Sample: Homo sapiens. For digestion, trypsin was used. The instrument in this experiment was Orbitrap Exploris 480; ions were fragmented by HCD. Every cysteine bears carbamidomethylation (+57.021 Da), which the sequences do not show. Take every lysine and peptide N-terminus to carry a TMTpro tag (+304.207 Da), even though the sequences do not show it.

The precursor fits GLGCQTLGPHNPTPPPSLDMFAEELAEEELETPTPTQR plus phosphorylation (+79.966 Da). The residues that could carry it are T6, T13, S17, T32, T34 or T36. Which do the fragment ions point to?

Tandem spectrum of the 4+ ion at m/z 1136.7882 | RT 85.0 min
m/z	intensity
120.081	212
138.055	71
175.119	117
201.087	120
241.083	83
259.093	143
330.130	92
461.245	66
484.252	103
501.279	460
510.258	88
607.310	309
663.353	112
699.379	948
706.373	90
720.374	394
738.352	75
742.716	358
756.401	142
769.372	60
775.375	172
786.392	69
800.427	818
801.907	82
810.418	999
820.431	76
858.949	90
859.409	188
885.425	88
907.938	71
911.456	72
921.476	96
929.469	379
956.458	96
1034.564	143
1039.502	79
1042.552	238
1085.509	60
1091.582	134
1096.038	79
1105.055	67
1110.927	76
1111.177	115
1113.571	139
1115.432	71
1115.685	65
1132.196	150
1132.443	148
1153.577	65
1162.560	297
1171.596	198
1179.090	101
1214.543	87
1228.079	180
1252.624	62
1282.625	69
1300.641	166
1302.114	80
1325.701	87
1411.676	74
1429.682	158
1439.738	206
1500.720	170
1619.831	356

T13, not S17, is consistent with b13^2 at 859.409, b14^2 at 907.938 and b15^2 at 956.458. Putting the modification on T13 matches b11^2 at 720.374, b7 at 1034.564 and b11 at 1439.738; putting it on T6 does not. The assignment to T13 agrees with y7 at 800.427, y8 at 929.469 and b19^2 at 1162.560, while the assignment to T32 does not. The peptide is GLGCQTLGPHNPT[Phospho]PPPSLDMFAEELAEEELETPTPTQR; the site is T13.

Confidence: 99%
Fragment matches: y1 = 175.119, y4 = 501.279, y6 = 699.379, y7 = 800.427, y8 = 929.469, y9 = 1042.552, y10 = 1171.596, y11 = 1300.641, y12 = 1429.682, y13 = 1500.720, b5 = 820.431, b6 = 921.476, b7 = 1034.564, b8 = 1091.582, b10 = 1325.701, b10^2 = 663.353, b11 = 1439.738, b11^2 = 720.374, b13^2 = 859.409, b14^2 = 907.938, b15^2 = 956.458, b18^2 = 1105.055, b19^2 = 1162.560, b20^2 = 1228.079, y4-NH3 = 484.252, y8-H2O = 911.456, y10-H2O = 1153.577, y11-H2O = 1282.625, y12-H2O = 1411.676, b13-H3PO4 = 1619.831, b13-H3PO4^2 = 810.418, b14-H3PO4^2 = 858.949, b17-H2O^2 = 1039.502, b18-H2O^2 = 1096.038, b19-H3PO4^2 = 1113.571, b20-H3PO4^2 = 1179.090, b21-H3PO4^2 = 1252.624, int. AE = 201.087, int. EE-H2O = 241.083, int. EE = 259.093, int. AEE = 330.130, int. PPSLD = 510.258, int. PPPSLD = 607.310, Imm-F = 120.081